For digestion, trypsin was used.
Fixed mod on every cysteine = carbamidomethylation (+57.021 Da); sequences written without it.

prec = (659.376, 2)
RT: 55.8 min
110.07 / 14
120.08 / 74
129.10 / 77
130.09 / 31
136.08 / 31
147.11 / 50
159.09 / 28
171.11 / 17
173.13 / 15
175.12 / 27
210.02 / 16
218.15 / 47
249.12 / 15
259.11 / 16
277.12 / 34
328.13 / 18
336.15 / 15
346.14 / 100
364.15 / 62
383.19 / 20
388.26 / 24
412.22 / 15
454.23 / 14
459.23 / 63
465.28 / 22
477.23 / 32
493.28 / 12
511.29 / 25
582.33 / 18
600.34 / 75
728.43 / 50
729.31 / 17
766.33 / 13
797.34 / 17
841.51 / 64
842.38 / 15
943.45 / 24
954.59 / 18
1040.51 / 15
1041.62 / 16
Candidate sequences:
- [Formyl]-TFSIIKPDAVAK - 90%
PTMs: formylation on the N-terminus | Formula: C61H100N14O18 | Monoisotopic mass: 1316.7340 Da | Matched intensity: 75% | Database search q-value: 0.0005 | Stretches of unproven order: T1-F2, P7-D8, A9-V10
Matched peaks:
Imm-F: 120.08
y1-H2O: 129.10
y1-NH3: 130.09
y1: 147.11
internal AV: 171.11
y2: 218.15
a2: 249.12
b2-H2O: 259.11
b2: 277.12
a3: 336.15
b3-H2O: 346.14
b3: 364.15
internal PDAV: 383.19
y4: 388.26
internal KPDA: 412.22
internal PDAVA: 454.23
b4-H2O: 459.23
b4: 477.23
y6-H2O: 582.33
y6: 600.34
y7: 728.43
y8: 841.51
y9: 954.59
y10: 1041.62